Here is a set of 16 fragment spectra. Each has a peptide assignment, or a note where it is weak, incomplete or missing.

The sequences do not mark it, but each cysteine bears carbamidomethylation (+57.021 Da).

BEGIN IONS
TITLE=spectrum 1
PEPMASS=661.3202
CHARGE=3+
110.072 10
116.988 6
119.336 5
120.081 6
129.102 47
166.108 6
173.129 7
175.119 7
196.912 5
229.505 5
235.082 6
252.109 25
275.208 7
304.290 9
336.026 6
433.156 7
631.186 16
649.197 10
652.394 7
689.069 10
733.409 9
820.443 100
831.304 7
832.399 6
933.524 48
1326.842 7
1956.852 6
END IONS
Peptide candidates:
#1 NHS[Phospho]ETLSSLLSDETLKK | favoured
#2 NHSET[Phospho]LSSLLSDETLKK | outside chance
From protein: Speckle targeted PIP5K1A-regulated poly(A) polymerase (A0A913Y1F1)
What each peak is (first sequence):
275.208	y2 +KK
733.409	y6
820.443	y7 +S
933.524	y8 +L
252.109	b2 +NH
649.197	b5 +S[Phospho]ET
129.102	y1-H2O
235.082	b2-NH3
631.186	b5-H2O
831.304	b7-H2O
433.156	int(SDET)
110.072	immonium H

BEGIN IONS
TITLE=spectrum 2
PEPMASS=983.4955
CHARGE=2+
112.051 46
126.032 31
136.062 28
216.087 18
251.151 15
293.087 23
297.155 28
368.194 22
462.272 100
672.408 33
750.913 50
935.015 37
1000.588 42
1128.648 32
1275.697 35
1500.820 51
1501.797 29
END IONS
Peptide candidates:
#1 INS[Phospho]APQFQSIQPIPAFK | probable
Precursor error: +0.2 ppm; From protein: monoamine oxidase (A0A913YG98)
What each peak is:
462.272	y4
672.408	y6 +PI
1000.588	y9 +SIQ
1128.648	y10 +Q
1500.820	y13 +PQF
750.913	y13^2+
297.155	b3-H3PO4
368.194	b4-H3PO4

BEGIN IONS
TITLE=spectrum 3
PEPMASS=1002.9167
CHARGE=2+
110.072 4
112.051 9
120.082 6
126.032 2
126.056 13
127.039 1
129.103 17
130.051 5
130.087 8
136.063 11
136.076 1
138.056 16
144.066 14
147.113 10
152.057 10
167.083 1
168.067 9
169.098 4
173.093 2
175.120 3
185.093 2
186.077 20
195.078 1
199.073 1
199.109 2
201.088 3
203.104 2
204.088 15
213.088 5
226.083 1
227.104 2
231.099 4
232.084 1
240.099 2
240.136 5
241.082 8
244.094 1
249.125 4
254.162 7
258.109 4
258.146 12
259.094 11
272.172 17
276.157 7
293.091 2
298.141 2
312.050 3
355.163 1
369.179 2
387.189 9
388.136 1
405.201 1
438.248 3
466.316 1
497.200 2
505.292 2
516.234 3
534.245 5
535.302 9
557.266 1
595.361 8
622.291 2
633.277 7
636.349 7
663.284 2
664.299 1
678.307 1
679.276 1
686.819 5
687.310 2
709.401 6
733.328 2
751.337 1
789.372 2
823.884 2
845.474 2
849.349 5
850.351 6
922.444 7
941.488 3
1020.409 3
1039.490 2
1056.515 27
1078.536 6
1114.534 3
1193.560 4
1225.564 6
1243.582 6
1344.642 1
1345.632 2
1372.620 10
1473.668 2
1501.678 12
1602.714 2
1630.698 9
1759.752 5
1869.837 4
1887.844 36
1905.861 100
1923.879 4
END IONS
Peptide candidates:
#1 GAVNGDAEDGVNGDTPPS[Phospho]PR | probable
Precursor error: -1.7 ppm; From protein: K Homology domain-containing protein (A0A913Y9S7)
What each peak is:
175.120	y1 +R
272.172	y2 +P
633.277	y5 +PPS[Phospho]
849.349	y7 +DT
1020.409	y9 +NG
254.162	y2-H2O
438.248	y4-H3PO4
535.302	y5-H3PO4
636.349	y6-H3PO4
922.444	y9-H3PO4
1078.536	y11-H3PO4
1193.560	y12-H3PO4
497.200	b6-NH3

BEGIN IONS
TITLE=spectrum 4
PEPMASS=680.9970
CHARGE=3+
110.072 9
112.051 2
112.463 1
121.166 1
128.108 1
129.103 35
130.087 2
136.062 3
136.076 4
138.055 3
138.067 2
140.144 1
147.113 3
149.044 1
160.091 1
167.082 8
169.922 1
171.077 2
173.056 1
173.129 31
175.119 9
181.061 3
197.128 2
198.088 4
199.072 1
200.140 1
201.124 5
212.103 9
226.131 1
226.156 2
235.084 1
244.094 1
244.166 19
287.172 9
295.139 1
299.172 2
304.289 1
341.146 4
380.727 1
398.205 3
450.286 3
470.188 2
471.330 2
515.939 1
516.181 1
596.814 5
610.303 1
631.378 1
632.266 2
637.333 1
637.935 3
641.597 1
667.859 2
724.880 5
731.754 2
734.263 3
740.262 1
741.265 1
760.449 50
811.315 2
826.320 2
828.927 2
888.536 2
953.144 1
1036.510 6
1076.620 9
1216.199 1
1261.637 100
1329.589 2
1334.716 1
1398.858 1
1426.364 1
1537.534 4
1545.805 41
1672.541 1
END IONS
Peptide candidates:
#1 SIS[Phospho]QPNEETSKPNVFKR | probable
#2 S[Phospho]ISQPNEETSKPNVFKR | outside chance
Precursor error: +0.7 ppm; From protein: PH domain-containing protein (A0A913Y3C1)
What each peak is (first sequence):
175.119	y1 +R
450.286	y3 +FK
760.449	y6 +PNV
380.727	y6^2+
888.536	y7 +K
1076.620	y9 +TS
1334.716	y11 +EE
667.859	y11^2+
724.880	y12^2+ +N
1545.805	y13 +P
201.124	b2 +SI
828.927	y14-NH3^2+
398.205	b4-H3PO4
632.266	b11-H2O^2+
173.129	a2
341.146	int(PNE)
470.188	int(PNEE)

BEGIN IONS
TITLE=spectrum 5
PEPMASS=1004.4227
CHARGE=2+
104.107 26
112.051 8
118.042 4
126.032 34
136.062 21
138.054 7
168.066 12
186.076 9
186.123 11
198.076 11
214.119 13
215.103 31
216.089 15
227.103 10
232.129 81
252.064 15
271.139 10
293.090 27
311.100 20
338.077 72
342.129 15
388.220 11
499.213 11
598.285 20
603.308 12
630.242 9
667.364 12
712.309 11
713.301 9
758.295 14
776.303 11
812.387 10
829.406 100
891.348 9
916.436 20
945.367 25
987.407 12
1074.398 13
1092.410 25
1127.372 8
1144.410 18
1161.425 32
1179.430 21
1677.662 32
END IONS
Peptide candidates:
#1 ETESSNQDNSSPESQGVNV | probable
Precursor error: +0.4 ppm
What each peak is:
232.129	y2 +NV
388.220	y4 +GV
603.308	y6 +SQ
829.406	y8 +PE
916.436	y9 +S
776.303	b7
1092.410	b10 +DNS
1179.430	b11 +S
1677.662	b16
214.119	y2-H2O
215.103	y2-NH3
812.387	y8-NH3
342.129	b3-H2O
630.242	b6-H2O
758.295	b7-H2O
1074.398	b10-H2O
1161.425	b11-H2O
227.103	int(PE)
271.139	int(GVN)
499.213	int(PESQG)
598.285	int(PESQGV)

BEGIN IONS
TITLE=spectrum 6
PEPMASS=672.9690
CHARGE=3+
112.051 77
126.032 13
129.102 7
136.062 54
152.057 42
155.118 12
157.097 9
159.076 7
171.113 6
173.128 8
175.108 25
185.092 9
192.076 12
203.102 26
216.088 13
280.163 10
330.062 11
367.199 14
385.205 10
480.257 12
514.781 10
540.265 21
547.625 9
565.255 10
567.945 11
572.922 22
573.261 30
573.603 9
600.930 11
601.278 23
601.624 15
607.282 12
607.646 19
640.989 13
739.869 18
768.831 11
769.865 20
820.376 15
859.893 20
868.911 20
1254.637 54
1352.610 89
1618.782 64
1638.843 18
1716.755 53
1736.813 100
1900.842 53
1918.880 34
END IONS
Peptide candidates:
#1 S[Phospho]LPTSVPES[Phospho]PAHLQHTR | probable
Precursor error: -0.8 ppm; From protein: HTH La-type RNA-binding domain-containing protein (A0A913XTX8)
What each peak is:
480.257	y8^2+
1352.610	y11 +PES[Phospho]
769.865	y13^2+ +SV
820.376	y14^2+ +T
1736.813	y15 +P
868.911	y15^2+
514.781	y9-H3PO4^2+
1254.637	y11-H3PO4
1638.843	y15-H3PO4
859.893	y15-H2O^2+
280.163	b3-H3PO4
385.205	int(PTSV)

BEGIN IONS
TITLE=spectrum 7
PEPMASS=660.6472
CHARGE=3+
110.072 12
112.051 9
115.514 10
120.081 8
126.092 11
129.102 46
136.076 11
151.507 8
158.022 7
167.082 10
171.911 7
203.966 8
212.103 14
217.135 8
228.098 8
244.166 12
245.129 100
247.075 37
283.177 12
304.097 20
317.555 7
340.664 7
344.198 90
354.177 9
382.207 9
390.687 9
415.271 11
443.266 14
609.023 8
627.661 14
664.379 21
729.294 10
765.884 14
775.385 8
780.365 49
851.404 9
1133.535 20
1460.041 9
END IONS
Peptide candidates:
#1 MDGTPFVVPNAAPGKSS[Phospho]PK | favoured
#2 MDGTPFVVPNAAPGKS[Phospho]SPK | outside chance
From protein: Uncharacterized protein (A0A913Y7U2)
What each peak is (first sequence):
244.166	y2 +PK
780.365	y7
390.687	y7^2+
851.404	y8 +A
1133.535	y11 +PNA
247.075	b2 +MD
304.097	b3 +G
129.102	y1-H2O
283.177	int(PGK)
344.198	int(PFV)
354.177	int(PNAA)
382.207	int(VPNA)
443.266	int(PFVV)
120.081	immonium F

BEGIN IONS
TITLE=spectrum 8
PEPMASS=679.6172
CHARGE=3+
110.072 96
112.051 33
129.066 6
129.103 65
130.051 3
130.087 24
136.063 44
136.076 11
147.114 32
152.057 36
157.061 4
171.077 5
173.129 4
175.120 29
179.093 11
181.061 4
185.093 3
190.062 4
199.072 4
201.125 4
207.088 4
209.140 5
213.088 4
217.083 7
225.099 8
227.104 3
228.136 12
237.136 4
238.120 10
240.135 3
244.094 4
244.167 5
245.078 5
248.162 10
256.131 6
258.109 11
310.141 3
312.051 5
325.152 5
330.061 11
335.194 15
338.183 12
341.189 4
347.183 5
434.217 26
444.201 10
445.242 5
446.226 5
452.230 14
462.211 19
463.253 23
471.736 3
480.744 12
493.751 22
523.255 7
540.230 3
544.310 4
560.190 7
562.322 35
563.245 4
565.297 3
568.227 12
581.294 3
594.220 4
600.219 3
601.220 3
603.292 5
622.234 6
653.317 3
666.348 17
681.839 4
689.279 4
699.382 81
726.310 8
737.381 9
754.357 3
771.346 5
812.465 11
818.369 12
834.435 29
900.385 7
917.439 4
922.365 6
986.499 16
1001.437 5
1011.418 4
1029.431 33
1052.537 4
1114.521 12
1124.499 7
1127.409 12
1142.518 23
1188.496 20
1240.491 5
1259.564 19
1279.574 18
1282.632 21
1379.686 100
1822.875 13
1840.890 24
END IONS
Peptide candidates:
#1 SS[Phospho]VS[Phospho]HPPDEEIHVQSTK | favoured
#2 S[Phospho]SVS[Phospho]HPPDEEIHVQSTK | outside chance
From protein: Tight junction protein ZO-1-like (A0A913X555)
What each peak is (first sequence):
147.114	y1 +K
248.162	y2 +T
335.194	y3 +S
463.253	y4 +Q
562.322	y5 +V
699.382	y6 +H
812.465	y7 +I
1282.632	y11
1379.686	y12 +P
129.103	y1-H2O
130.087	y1-NH3
445.242	y4-H2O
446.226	y4-NH3
544.310	y5-H2O
341.189	y6-H2O^2+
1052.537	y9-H2O
681.839	y12-NH3^2+
157.061	b2-H3PO4
256.131	b3-H3PO4
560.190	b5-H3PO4
1127.409	b10-H3PO4
1240.491	b11-H3PO4
689.279	b12-H3PO4^2+
310.141	int(PPD)
452.230	int(HVQS)
568.227	int(PPDEE)
110.072	immonium H

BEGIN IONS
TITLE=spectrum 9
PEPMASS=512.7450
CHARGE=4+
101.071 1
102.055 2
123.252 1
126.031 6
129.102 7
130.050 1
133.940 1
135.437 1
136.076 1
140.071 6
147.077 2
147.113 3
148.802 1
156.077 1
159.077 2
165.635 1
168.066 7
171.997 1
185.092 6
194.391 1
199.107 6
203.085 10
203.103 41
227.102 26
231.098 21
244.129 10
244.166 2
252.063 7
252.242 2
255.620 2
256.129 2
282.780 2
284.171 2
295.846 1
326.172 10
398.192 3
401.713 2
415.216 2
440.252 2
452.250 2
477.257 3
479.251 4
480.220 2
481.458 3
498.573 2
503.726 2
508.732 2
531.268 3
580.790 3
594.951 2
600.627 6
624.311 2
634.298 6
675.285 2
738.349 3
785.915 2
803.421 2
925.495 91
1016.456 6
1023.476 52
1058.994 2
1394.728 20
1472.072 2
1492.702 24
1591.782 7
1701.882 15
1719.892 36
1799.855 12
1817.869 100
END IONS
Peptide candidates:
#1 TEPEVPNHKPKS[Phospho]PENHK | probable
Precursor error: -0.7 ppm; From protein: Msx2-interacting protein (A0A913YPX2)
What each peak is:
147.113	y1 +K
284.171	y2 +H
624.311	y5 +PEN
1016.456	y8 +PKS[Phospho]
508.732	y8^2+
1492.702	y12
1591.782	y13 +V
531.268	y13^3+
1817.869	y15 +PE
231.098	b2 +TE
129.102	y1-H2O
255.620	y4-NH3^2+
1394.728	y12-H3PO4
738.349	y12-NH3^2+
1719.892	y15-H3PO4
1799.855	y15-H2O
203.103	a2
199.107	int(EP-CO)
227.102	int(EP)
326.172	int(PEV)
477.257	int(PNHK)
102.055	immonium E

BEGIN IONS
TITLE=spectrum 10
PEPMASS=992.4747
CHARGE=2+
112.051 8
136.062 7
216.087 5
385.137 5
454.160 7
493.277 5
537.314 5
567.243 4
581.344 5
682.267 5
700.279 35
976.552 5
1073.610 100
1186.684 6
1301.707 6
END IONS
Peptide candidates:
#1 [Acetyl]-ASDS[Phospho]SLDLPPLGQPHLSK | uncertain
#2 [Acetyl]-AS[Phospho]DSSLDLPPLGQPHLSK | outside chance
#3 [Acetyl]-ASDSS[Phospho]LDLPPLGQPHLSK | outside chance
From protein: protein-synthesizing GTPase (A0A913WXN8)
What each peak is (first sequence):
581.344	y5
976.552	y9
1073.610	y10 +P
537.314	y10^2+
1186.684	y11 +L
1301.707	y12 +D
385.137	b4-H3PO4
700.279	b7-H3PO4
493.277	int(PPLGQ)

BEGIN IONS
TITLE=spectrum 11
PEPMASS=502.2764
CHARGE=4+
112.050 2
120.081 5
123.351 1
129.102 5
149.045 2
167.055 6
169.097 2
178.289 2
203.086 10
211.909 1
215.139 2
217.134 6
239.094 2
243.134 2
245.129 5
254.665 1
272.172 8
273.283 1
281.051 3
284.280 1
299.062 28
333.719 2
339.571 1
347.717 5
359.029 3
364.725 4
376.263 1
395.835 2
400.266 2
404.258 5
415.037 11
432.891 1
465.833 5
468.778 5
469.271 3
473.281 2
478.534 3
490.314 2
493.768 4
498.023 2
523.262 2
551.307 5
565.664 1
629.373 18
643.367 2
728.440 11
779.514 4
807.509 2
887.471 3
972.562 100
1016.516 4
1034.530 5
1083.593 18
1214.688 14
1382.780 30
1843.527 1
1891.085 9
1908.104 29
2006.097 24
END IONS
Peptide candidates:
#1 KVS[Phospho]KTPALEPFVQTKPR | favoured
#2 KVSKT[Phospho]PALEPFVQTKPR | outside chance
From protein: ALMS motif domain-containing protein (A0A913XZI0)
What each peak is (first sequence):
272.172	y2 +PR
400.266	y3 +K
629.373	y5 +QT
728.440	y6 +V
364.725	y6^2+
972.562	y8 +PF
551.307	y9^2+ +E
1214.688	y10 +L
643.367	y11^2+ +A
1382.780	y12 +P
523.262	b4
1034.530	b9
1083.593	y9-H2O
347.717	b7-H3PO4^2+
807.509	b8-H3PO4
887.471	b8-H2O
404.258	b8-H3PO4^2+
1016.516	b9-H2O
468.778	b9-H3PO4^2+
498.023	p-NH3^4+
2006.097	p
169.097	int(PA)
215.139	int(LE-CO)
217.134	int(PF-CO)
243.134	int(LE)
245.129	int(PF)
120.081	immonium F

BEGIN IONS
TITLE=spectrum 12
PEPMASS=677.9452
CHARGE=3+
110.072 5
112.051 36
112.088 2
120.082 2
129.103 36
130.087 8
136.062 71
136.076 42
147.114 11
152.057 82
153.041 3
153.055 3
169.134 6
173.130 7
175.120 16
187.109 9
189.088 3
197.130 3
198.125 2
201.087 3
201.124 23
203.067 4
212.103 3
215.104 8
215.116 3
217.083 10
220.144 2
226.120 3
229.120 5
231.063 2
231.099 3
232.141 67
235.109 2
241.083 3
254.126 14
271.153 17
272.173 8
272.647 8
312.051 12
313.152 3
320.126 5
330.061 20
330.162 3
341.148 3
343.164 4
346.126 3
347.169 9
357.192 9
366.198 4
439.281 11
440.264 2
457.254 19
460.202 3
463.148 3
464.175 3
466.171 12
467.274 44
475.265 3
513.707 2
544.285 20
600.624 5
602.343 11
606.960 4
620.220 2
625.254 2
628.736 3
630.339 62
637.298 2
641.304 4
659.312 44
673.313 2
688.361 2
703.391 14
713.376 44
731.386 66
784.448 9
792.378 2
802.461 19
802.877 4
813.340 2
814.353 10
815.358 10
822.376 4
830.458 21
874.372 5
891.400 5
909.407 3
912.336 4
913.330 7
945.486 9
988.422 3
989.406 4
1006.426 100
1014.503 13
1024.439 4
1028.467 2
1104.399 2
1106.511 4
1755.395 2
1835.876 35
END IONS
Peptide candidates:
#1 NRPVYTVDS[Phospho]YDS[Phospho]KDGR | secure
Precursor error: +0.1 ppm; From protein: EF-hand domain-containing protein (A0A913X465)
What each peak is:
175.120	y1 +R
232.141	y2 +G
347.169	y3 +D
475.265	y4 +K
271.153	b2 +NR
467.274	b4 +PV
630.339	b5 +Y
731.386	b6 +T
366.198	b6^2+
830.458	b7 +V
945.486	b8 +D
215.116	y2-NH3
457.254	y4-H2O
544.285	y5-H3PO4
272.647	y5-H3PO4^2+
659.312	y6-H3PO4
330.162	y6-H3PO4^2+
822.376	y7-H3PO4
1104.399	y9-H3PO4
254.126	b2-NH3
713.376	b6-H2O
357.192	b6-H2O^2+
1014.503	b9-H3PO4
439.281	a4
602.343	a5
703.391	a6
802.461	a7
169.134	int(PV-CO)
173.130	int(TV-CO)
187.109	int(VD-CO)
197.130	int(PV)
201.124	int(TV)
215.104	int(VD)
112.088	immonium R-NH3
136.076	immonium Y

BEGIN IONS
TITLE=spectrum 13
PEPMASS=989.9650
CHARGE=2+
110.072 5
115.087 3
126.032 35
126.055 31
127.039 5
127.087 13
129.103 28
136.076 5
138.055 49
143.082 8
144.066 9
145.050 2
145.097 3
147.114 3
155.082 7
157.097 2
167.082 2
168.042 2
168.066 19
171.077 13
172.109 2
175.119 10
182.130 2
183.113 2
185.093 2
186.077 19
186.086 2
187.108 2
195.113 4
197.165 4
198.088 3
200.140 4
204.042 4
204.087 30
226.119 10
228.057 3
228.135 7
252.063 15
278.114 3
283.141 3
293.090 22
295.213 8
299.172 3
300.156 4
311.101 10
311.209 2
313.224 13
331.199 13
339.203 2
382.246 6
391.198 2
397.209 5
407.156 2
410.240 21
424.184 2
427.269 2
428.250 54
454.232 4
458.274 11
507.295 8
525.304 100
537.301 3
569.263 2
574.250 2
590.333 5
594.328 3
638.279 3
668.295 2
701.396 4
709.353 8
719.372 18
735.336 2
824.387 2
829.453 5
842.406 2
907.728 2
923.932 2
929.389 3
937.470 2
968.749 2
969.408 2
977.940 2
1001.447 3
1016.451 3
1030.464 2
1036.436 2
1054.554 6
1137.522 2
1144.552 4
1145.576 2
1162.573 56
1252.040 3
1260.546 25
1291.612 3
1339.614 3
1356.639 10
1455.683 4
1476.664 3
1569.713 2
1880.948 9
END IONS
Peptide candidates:
#1 KAINYEPQLDDS[Phospho]PPPSK | secure
Precursor error: +3.5 ppm
What each peak is:
147.114	y1 +K
331.199	y3 +PS
428.250	y4 +P
525.304	y5 +P
1260.546	y11
200.140	b2 +KA
313.224	b3 +I
427.269	b4 +N
590.333	b5 +Y
719.372	b6 +E
129.103	y1-H2O
507.295	y5-H2O
594.328	y6-H3PO4
709.353	y7-H3PO4
824.387	y8-H3PO4
937.470	y9-H3PO4
1162.573	y11-H3PO4
1291.612	y12-H3PO4
182.130	b2-H2O
183.113	b2-NH3
295.213	b3-H2O
410.240	b4-NH3
1356.639	b12-H3PO4
157.097	int(PS-CO)
167.082	int(PS-H2O)
185.093	int(PS)
195.113	int(PP)
226.119	int(PQ)
228.135	int(IN)
278.114	int(NY)
299.172	int(AIN)
339.203	int(PQL)
391.198	int(INY)
407.156	int(NYE)
454.232	int(PQLD)
136.076	immonium Y

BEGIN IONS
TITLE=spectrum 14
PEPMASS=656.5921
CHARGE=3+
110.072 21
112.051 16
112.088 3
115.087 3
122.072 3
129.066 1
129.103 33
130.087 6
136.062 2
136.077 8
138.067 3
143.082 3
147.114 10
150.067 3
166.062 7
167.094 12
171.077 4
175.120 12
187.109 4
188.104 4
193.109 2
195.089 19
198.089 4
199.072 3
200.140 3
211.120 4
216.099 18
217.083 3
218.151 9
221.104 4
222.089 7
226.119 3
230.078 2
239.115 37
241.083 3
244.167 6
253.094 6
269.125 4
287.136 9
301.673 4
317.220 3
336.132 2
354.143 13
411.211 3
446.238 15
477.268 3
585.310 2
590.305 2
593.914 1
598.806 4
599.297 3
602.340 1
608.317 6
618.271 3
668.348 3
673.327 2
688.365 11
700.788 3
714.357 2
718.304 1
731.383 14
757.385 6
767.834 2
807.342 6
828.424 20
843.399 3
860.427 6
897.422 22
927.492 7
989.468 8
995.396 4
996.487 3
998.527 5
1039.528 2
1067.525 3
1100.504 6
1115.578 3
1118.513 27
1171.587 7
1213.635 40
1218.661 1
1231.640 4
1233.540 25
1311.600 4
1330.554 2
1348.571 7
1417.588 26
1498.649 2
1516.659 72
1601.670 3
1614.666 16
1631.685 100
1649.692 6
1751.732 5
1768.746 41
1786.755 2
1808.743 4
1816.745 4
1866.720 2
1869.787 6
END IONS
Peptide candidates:
#1 THDVS[Phospho]DDEEEERPSSR | secure
Precursor error: +0.2 ppm; From protein: Uncharacterized protein (A0A913YAP7)
What each peak is:
175.120	y1 +R
446.238	y4 +PSS
602.340	y5 +R
301.673	y5^2+
731.383	y6 +E
860.427	y7 +E
989.468	y8 +E
1118.513	y9 +E
1233.540	y10 +D
1348.571	y11 +D
1866.720	y15
239.115	b2 +TH
354.143	b3 +D
585.310	y5-NH3
714.357	y6-NH3
843.399	y7-NH3
1100.504	y9-H2O
1330.554	y11-H2O
1417.588	y12-H3PO4
1516.659	y13-H3PO4
1631.685	y14-H3PO4
1768.746	y15-H3PO4
221.104	b2-H2O
336.132	b3-H2O
211.120	a2
253.094	int(HD)
110.072	immonium H
112.088	immonium R-NH3

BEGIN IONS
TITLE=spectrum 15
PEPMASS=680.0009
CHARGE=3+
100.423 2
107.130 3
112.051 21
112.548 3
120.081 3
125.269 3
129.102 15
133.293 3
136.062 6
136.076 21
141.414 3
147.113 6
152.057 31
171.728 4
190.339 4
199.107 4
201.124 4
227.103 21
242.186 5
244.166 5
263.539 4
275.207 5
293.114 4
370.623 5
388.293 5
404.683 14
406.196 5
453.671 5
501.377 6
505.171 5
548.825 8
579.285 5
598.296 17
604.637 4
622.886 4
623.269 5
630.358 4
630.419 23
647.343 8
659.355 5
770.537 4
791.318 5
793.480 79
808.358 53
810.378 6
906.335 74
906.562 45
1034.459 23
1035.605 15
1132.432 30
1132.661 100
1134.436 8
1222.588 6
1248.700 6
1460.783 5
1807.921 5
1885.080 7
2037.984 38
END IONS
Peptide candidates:
#1 [Gln->pyro-Glu]-QRLS[Phospho]ENDPEIYEILKK | secure
Precursor error: -0.5 ppm; From protein: Serine hydroxymethyltransferase (A0A913XLG8)
What each peak is:
147.113	y1 +K
275.207	y2 +K
388.293	y3 +L
501.377	y4 +I
630.419	y5 +E
793.480	y6 +Y
906.562	y7 +I
1035.605	y8 +E
1132.661	y9 +P
791.318	b6
906.335	b7 +D
453.671	b7^2+
1132.432	b9 +PE
623.269	b10^2+ +I
129.102	y1-H2O
579.285	b5-H3PO4
808.358	b7-H3PO4
404.683	b7-H3PO4^2+
1034.459	b9-H3PO4
647.343	p-H3PO4^3+
2037.984	p
199.107	int(PE-CO)
227.103	int(PE)
242.186	int(LK)
293.114	int(YE)
406.196	int(EIY)
136.076	immonium Y

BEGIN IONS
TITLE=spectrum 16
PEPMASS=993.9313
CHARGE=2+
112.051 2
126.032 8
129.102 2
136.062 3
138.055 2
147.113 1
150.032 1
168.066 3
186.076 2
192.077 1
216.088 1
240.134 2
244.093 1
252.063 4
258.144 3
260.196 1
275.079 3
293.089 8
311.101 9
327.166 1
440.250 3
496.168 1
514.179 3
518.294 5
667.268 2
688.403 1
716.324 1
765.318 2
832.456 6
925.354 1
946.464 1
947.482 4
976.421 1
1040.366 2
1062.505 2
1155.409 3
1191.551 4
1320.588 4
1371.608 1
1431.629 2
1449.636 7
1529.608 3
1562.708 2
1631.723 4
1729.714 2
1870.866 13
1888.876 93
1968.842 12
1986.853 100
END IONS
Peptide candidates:
#1 KES[Phospho]IEEEDDGSGIGSNLK | secure
Precursor error: +0.7 ppm; From protein: dolichyl-diphosphooligosaccharide--protein glycotransferase (A0A913Y097)
What each peak is:
147.113	y1 +K
260.196	y2 +L
518.294	y5 +GSN
688.403	y7 +GI
832.456	y9 +GS
947.482	y10 +D
1062.505	y11 +D
1191.551	y12 +E
1320.588	y13 +E
1449.636	y14 +E
1562.708	y15 +I
1729.714	y16 +S[Phospho]
258.144	b2 +KE
667.268	b5 +S[Phospho]IE
925.354	b7 +EE
1040.366	b8 +D
1155.409	b9 +D
129.102	y1-H2O
1431.629	y14-H2O
716.324	y14-H2O^2+
1631.723	y16-H3PO4
240.134	b2-H2O
327.166	b3-H3PO4
440.250	b4-H3PO4
1371.608	b13-H3PO4
1986.853	p

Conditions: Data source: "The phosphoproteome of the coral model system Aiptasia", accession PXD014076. Sample species: Exaiptasia diaphana. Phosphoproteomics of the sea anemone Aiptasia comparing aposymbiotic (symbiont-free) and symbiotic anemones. The proteins were cleaved with trypsin. The software merged each recognised isotope cluster into one peak at charge 1.